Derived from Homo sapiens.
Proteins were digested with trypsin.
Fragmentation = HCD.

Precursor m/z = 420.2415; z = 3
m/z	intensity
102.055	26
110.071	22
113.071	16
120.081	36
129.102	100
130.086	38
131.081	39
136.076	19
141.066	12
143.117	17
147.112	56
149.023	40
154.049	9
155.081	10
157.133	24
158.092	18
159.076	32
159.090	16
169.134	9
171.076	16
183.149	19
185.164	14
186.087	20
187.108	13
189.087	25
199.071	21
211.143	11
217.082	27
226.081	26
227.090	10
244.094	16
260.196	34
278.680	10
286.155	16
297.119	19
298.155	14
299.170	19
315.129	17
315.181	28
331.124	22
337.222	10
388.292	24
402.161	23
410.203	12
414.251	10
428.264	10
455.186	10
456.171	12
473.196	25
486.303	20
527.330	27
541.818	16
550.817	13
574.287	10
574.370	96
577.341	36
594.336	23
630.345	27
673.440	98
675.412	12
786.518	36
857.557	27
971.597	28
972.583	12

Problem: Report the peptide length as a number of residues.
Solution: Peptide length = 11 residues.

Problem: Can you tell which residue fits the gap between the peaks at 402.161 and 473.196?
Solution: The distance between the peaks is 71.035, which fits the residue mass of alanine (A), 71.037.

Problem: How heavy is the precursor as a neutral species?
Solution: That works out to 1257.703 Da: (m/z − 1.00728) × 3.

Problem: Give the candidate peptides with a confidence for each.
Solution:
1. ASENAIVWKIK [0.99]

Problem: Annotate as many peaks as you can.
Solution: 129.102 y1-H2O, 673.440 y5, 574.370 y4, 147.112 y1, 131.081 a2, 130.086 y1-NH3, 786.518 y6, 260.196 y2, 159.076 b2, 315.181 int(WK), 971.597 y8, 527.330 int(IVWK), 857.557 y7, 217.082 int(SE), 102.055 imm. E, 226.081 int(EN-H2O), 473.196 b5, 189.087 int(SE-CO), 388.292 y3, 594.336 y10^2, 402.161 b4, 331.124 int(SEN), 199.071 int(SE-H2O), 486.303 y8^2, 186.087 int(NA), 297.119 int(ENA-H2O), 299.170 int(NAI), 158.092 int(NA-CO), 315.129 int(ENA), 244.094 int(EN), 159.090 imm. W, 541.818 y9-H2O^2, 286.155 int(VW), 550.817 y9^2, 141.066 b2-H2O, 456.171 b5-NH3, 455.186 b5-H2O, 337.222 y5^2, 428.264 int(WKI), 414.251 int(VWK)

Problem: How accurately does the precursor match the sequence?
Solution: Theoretical m/z = 420.2433, thus error = -4.3 ppm.

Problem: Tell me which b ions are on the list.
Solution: b2, b4 and b5.

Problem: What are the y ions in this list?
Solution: y1, y2, y3, y4, y5, y6, y7, y8, y9 and y10.